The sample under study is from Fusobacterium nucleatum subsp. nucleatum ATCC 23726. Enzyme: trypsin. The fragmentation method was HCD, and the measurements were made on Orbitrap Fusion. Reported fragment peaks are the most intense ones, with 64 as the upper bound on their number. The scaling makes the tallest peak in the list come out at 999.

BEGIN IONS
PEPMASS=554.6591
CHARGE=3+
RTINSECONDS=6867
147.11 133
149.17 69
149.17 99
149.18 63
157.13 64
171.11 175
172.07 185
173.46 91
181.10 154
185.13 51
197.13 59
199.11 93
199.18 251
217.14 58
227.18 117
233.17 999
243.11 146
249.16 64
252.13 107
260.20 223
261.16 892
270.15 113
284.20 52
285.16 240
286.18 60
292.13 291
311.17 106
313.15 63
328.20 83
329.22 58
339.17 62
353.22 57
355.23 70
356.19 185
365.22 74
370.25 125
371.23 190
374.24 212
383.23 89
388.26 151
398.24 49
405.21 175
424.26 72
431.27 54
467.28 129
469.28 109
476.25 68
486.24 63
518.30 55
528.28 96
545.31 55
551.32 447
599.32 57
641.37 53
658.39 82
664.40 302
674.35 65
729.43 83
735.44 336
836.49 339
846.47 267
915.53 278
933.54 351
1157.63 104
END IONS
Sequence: IFILGNAPTALYQLK
Assignment confidence: moderate, 70%
Could also be: IFIIGNAPTALYQLK, very low, 25%
Observed mass: 1660.955 Da
Ion assignments (first sequence): y1+ 147.11 | y2+ 260.20 | y3+ 388.26 | y4+ 551.32 | y5+ 664.40 | y6+ 735.44 | y7+ 836.49 | y8+ 933.54 | y8++ 467.28 | b2+ 261.16 | b3+ 374.24 | b6+ 658.39 | b7+ 729.43 | y3-H2O+ 370.25 | y3-NH3+ 371.23 | y8-H2O+ 915.53 | y11-H2O+ 1157.63 | b6-NH3+ 641.37 | a2+ 233.17 | internal AL-CO 157.13 | internal LG 171.11 | internal GN 172.07 | internal PT-H2O 181.10 | internal AL 185.13 | internal PT 199.11 | internal IL-CO 199.18 | internal IL 227.18 | internal GNA 243.11 | internal APT-H2O 252.13 | internal APT 270.15 | internal ILG 284.20 | internal LGN 285.16 | internal TAL 286.18 | internal YQ 292.13 | internal LGNA 356.19 | internal PTAL 383.23 | internal ILGN 398.24 | internal LYQ 405.21 | internal FILG 431.27 | internal ALYQ 476.25 | internal LYQL 518.30 | internal PTALYQ 674.35